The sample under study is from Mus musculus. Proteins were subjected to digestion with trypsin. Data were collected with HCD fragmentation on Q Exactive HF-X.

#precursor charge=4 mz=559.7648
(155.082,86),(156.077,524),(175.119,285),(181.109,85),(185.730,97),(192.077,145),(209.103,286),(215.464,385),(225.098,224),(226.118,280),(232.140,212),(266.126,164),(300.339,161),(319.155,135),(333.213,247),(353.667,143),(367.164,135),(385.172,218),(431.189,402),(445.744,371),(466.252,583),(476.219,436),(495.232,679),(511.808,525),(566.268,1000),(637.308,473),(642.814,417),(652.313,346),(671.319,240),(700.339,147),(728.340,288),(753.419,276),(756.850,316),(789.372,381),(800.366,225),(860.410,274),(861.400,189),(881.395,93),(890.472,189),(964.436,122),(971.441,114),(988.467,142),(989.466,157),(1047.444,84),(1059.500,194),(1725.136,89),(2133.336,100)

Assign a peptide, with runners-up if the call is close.
AHSAGAAASGGGGPQAQAHGEPHGR
Match probability: 99%

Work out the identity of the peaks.
566.27 b7, 495.23 b6, 466.25 y4, 637.31 b8, 642.81 y12(2+), 789.37 y7, 652.31 y6, 756.85 y16(2+), 728.34 y15(2+), 209.10 b2, 175.12 y1, 226.12 int. PQ, 860.41 y8, 671.32 y13(2+), 800.37 y17(2+), 225.10 int. HS, 232.14 y2, 1059.50 y10, 266.13 int. AHG, 989.47 y9+i, 353.67 b9-H2O(2+), 988.47 y9, 319.16 b8(2+), 971.44 y9-NH3, 155.08 int. GP, 181.11 a2

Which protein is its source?
7SK snRNA methylphosphate capping enzyme (Mepce, Q8K3A9), residues 55 to 79.

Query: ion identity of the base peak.
Assignment for m/z 566.268: b7, i.e. the first 7 residues (AHSAGAA), charge 1+.

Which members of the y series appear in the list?
y1, y2, y4, y6, y7, y8, y9, y10, y12, y13, y15, y16 and y17.